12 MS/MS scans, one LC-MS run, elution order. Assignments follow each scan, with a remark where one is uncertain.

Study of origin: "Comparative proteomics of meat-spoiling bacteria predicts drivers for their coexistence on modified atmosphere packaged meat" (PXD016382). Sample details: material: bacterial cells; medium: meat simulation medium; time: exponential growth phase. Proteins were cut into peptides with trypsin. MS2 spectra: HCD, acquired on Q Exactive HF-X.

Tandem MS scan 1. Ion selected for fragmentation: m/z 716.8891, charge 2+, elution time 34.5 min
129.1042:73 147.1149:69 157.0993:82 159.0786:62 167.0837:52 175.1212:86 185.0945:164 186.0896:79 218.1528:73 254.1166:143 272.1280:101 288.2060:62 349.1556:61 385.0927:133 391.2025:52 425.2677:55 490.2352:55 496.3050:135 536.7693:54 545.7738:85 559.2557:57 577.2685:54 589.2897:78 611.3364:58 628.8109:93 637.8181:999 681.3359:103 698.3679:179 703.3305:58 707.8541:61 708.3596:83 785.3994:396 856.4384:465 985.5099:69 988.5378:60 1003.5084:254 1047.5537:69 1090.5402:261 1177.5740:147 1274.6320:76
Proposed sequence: MANKQELVDSVAK (0.90)
Calculated mass: 1431.7392 Da
Mass error: +17.1 ppm
Explained intensity: 5%
Assigned peaks:
y1: 147.1149
y2: 218.1528
y9: 988.5378
precursor-NH3++: 708.3596

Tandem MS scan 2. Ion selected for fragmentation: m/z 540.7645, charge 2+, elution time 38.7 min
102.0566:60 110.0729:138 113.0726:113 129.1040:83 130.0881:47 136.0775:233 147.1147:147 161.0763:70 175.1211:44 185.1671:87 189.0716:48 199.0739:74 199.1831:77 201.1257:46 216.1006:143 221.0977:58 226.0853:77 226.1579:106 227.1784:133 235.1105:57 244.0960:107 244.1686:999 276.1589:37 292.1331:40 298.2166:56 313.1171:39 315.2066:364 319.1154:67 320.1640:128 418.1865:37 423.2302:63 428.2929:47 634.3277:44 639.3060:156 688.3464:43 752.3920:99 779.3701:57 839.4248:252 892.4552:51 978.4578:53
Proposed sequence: GMLENM(ox)LEK (0.90)
Calculated mass: 1079.4991 Da
Mass error: +14.2 ppm
Explained intensity: 13%
Assigned peaks:
y1: 147.1147
y2: 276.1589
y6: 779.3701
y7: 892.4552
b2: 189.0716
y1-H2O: 129.1040
y1-NH3: 130.0881
a2: 161.0763
E immonium: 102.0566
Likely also present: NESLSEFEK, charge 2, m/z 541.76; its peaks: b2 244.0960, y3 423.2302, y5 639.3060, y6 752.3920, y7 839.4248

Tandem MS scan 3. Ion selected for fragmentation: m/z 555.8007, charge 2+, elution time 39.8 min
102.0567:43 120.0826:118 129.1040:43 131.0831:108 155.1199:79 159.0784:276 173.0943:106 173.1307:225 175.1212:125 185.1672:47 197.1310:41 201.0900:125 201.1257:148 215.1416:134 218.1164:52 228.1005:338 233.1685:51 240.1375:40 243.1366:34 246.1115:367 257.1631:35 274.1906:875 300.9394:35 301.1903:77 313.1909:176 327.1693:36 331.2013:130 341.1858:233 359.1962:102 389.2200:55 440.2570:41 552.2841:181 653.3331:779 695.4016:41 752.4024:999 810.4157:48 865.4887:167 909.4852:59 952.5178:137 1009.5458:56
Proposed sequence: TGSIVTYDVR (0.99)
Calculated mass: 1109.5717 Da
Mass error: +13.6 ppm
Explained intensity: 81%
Assigned peaks:
y1: 175.1212
y2: 274.1906
y3: 389.2200
y4: 552.2841
y5: 653.3331
y5++: 327.1693
y6: 752.4024
y7: 865.4887
y8: 952.5178
y9: 1009.5458
b2: 159.0784
b3: 246.1115
b4: 359.1962
y2-NH3: 257.1631
b3-H2O: 228.1005
b4-H2O: 341.1858
b5-H2O: 440.2570
a2: 131.0831
a3: 218.1164
a4: 331.2013
internal SI-CO: 173.1307
internal SI: 201.1257

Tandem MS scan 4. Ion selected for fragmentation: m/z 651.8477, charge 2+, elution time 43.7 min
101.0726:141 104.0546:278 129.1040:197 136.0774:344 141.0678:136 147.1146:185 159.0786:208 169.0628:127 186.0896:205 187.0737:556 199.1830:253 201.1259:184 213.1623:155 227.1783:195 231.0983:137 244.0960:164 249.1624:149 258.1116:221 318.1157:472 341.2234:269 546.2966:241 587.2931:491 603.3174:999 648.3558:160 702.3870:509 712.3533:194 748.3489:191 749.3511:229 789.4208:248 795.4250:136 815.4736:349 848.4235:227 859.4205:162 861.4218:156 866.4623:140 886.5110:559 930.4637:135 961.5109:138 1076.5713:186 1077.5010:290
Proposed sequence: GEMVALVGPTGSGK (0.99)
Calculated mass: 1301.6649 Da
Mass error: +12.2 ppm
Explained intensity: 49%
Assigned peaks:
y1: 147.1146
y6: 546.2966
y7: 603.3174
y8: 702.3870
y9: 815.4736
y10: 886.5110
b2: 187.0737
b3: 318.1157
y1-H2O: 129.1040
b2-H2O: 169.0628
a2: 159.0786
internal LV: 213.1623
internal ALVG: 341.2234
M immonium: 104.0546
Likely also present: DAGEAFYLNM(ox)R, charge 2, m/z 651.80; its peaks: b3 244.0960, y5 712.3533, y6 859.4205, y7 930.4637

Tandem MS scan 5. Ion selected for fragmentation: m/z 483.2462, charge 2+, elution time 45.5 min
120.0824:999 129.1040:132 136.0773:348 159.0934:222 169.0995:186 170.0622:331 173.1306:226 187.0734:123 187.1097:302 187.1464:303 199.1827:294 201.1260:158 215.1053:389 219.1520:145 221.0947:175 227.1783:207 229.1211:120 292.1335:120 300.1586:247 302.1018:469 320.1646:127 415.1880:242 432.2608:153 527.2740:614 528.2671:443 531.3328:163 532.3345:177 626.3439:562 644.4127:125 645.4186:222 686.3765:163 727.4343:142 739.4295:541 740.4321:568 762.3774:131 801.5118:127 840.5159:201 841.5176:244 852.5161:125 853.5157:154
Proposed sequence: WQEDFIK (0.60)
Assigned peaks:
y1-H2O: 129.1040
y6-NH3: 762.3774
F immonium: 120.0824
W immonium: 159.0934

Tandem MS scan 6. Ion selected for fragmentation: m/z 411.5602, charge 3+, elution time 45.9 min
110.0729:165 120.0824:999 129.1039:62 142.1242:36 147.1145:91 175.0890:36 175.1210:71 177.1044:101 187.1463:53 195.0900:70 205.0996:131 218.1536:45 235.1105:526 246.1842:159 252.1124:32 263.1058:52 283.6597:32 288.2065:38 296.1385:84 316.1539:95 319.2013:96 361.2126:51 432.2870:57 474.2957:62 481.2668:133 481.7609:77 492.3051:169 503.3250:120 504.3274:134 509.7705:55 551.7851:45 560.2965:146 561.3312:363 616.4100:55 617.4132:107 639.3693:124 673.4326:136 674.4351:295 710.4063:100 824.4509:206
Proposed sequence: ITGHNAFGFLR (0.99)
Calculated mass: 1231.6462 Da
Mass error: +10.2 ppm
Explained intensity: 39%
Assigned peaks:
y1: 175.1210
y2: 288.2065
y5: 639.3693
y6: 710.4063
y7: 824.4509
y9++: 509.7705
y10++: 560.2965
y10-NH3++: 551.7851
a2: 187.1463
internal TGH: 296.1385
H immonium: 110.0729
F immonium: 120.0824
Likely also present: FGLAITAK, charge 2, m/z 410.76; its peaks: y1 147.1145, b2 205.0996, y2 218.1536, y3 319.2013, y4 432.2870, y5 503.3250, y6 616.4100, y7 673.4326

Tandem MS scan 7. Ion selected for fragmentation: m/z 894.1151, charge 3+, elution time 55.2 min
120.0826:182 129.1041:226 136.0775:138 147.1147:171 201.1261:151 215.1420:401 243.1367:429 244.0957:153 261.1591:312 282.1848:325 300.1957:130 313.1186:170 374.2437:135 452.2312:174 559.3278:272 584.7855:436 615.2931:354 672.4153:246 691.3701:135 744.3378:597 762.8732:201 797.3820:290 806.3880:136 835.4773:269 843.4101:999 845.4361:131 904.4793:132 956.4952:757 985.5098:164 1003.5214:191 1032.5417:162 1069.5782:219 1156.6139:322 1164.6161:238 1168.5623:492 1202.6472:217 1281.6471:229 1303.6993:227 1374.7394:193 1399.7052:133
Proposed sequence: LPEREELDADINESLIVEYYNR (0.90)
Calculated mass: 2679.3028 Da
Mass error: +7.7 ppm
Explained intensity: 53%
Assigned peaks:
y3: 452.2312
y4: 615.2931
y5: 744.3378
y6: 843.4101
y7: 956.4952
y8: 1069.5782
y9: 1156.6139
y11: 1399.7052
b10: 1168.5623
b10++: 584.7855
b11: 1281.6471
b13++: 762.8732
b14++: 806.3880
b14-H2O++: 797.3820
internal SL: 201.1261
internal NE: 244.0957
Y immonium: 136.0775
Likely also present: ELIDEQKFPIETASNQYLNALNK, charge 3, m/z 893.47; its peaks: y1 147.1147, b2 243.1367, y2 261.1591, y3 374.2437, y5 559.3278, y6 672.4153, y7 835.4773, b8 1003.5214, y10 1164.6161

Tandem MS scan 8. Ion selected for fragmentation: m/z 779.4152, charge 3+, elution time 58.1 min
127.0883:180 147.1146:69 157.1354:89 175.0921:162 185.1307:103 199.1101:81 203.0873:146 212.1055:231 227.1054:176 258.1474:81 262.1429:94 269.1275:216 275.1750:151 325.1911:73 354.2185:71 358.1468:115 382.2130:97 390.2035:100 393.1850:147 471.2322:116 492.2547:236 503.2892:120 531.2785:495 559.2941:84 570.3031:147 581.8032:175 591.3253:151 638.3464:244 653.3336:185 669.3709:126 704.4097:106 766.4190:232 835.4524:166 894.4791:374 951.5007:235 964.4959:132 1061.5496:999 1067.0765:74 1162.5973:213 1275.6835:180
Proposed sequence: IATTHEIQGPNLPEMLVVMDK (0.99)
Calculated mass: 2335.1916 Da
Mass error: +13.8 ppm
Explained intensity: 84%
Assigned peaks:
y1: 147.1146
y2: 262.1429
y3: 393.1850
y4: 492.2547
y5: 591.3253
y6: 704.4097
y7: 835.4524
y8: 964.4959
y9: 1061.5496
y9++: 531.2785
b2: 185.1307
b6: 653.3336
b7: 766.4190
b8: 894.4791
b9: 951.5007
b11: 1162.5973
b11++: 581.8032
b12: 1275.6835
b12++: 638.3464
a2: 157.1354
internal PE-CO: 199.1101
internal PN: 212.1055
internal PE: 227.1054
internal GPN: 269.1275
internal PNL: 325.1911
internal PEM: 358.1468
internal GPNL: 382.2130
internal LPEM: 471.2322
internal PEMLV: 570.3031
internal PEMLVV: 669.3709

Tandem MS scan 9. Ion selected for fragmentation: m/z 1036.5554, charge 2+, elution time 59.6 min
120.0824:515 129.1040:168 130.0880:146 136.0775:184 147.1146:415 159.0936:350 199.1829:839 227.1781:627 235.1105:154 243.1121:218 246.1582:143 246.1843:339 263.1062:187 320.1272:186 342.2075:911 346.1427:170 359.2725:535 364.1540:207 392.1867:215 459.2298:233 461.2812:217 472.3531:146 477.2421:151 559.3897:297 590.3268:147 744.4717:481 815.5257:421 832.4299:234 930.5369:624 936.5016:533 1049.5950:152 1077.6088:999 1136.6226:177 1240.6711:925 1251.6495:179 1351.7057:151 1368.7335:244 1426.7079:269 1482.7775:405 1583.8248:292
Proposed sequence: IIDFTNQYFDAGQSILVK (0.99)
Calculated mass: 2071.0626 Da
Mass error: +16.2 ppm
Explained intensity: 78%
Assigned peaks:
y1: 147.1146
y2: 246.1843
y3: 359.2725
y4: 472.3531
y5: 559.3897
y7: 744.4717
y9: 930.5369
y10: 1077.6088
y11: 1240.6711
y12: 1368.7335
y13: 1482.7775
y14: 1583.8248
b2: 227.1781
b3: 342.2075
b5: 590.3268
b7: 832.4299
y1-H2O: 129.1040
y1-NH3: 130.0880
y12-NH3: 1351.7057
a2: 199.1829
internal DF-CO: 235.1105
internal NQ: 243.1121
internal DF: 263.1062
internal DFT-H2O: 346.1427
internal DFT: 364.1540
internal IDFT: 477.2421
F immonium: 120.0824
Y immonium: 136.0775

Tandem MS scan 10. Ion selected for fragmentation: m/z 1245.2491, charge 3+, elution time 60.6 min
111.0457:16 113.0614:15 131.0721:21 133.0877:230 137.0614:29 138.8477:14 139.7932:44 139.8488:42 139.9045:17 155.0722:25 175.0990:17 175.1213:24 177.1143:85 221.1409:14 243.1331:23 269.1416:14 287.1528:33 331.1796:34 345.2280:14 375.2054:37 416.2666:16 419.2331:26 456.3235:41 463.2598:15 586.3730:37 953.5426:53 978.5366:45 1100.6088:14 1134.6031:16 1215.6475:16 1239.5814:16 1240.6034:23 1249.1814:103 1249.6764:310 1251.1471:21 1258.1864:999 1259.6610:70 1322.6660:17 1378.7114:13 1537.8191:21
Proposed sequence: TPMMWDIAHEVGQNAGKDDEWGMAQFSDGIALGR (0.60)
Assigned peaks:
y1: 175.1213
y3: 345.2280
y4: 416.2666
y6: 586.3730
y11: 1134.6031
y13: 1322.6660
precursor-NH3+++: 1239.5814

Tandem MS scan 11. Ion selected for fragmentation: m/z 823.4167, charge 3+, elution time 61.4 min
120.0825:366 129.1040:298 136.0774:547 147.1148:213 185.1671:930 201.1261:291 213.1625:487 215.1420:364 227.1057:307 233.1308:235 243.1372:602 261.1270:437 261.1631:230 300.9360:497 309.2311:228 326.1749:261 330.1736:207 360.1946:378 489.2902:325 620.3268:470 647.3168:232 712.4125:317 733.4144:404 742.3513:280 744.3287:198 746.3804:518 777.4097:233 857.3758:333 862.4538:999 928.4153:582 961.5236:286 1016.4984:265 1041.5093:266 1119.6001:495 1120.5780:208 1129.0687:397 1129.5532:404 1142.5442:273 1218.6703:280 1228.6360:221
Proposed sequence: LFEQEVPEVYDGTVEIMNISR (0.90)
Calculated mass: 2467.1941 Da
Mass error: +13.8 ppm
Explained intensity: 35%
Assigned peaks:
y4: 489.2902
y5: 620.3268
y6: 733.4144
y7: 862.4538
y8: 961.5236
y10: 1119.6001
b2: 261.1631
b5: 647.3168
b6: 746.3804
internal EVP: 326.1749
F immonium: 120.0825
Y immonium: 136.0774

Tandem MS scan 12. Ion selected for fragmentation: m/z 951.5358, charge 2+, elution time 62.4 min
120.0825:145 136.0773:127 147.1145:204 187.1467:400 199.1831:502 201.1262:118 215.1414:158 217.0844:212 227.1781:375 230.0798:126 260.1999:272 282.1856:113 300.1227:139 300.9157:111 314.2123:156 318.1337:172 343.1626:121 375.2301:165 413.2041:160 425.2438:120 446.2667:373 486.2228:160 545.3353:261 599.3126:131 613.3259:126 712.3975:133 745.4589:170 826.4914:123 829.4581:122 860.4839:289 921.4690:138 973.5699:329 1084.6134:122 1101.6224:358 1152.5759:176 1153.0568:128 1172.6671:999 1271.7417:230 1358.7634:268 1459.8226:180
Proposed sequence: ILSETSVAQLDSLVADIK (0.99)
Calculated mass: 1901.0357 Da
Mass error: +11.2 ppm
Explained intensity: 73%
Assigned peaks:
y1: 147.1145
y2: 260.1999
y3: 375.2301
y4: 446.2667
y5: 545.3353
y7: 745.4589
y8: 860.4839
y9: 973.5699
y10: 1101.6224
y11: 1172.6671
y12: 1271.7417
y13: 1358.7634
y14: 1459.8226
b2: 227.1781
b3: 314.2123
y10-NH3: 1084.6134
y16-H2O++: 829.4581
b4-H2O: 425.2438
b6-H2O: 613.3259
b7-H2O: 712.3975
a2: 199.1831
internal LS: 201.1262
internal SE: 217.0844
internal SET-H2O: 300.1227
internal SET: 318.1337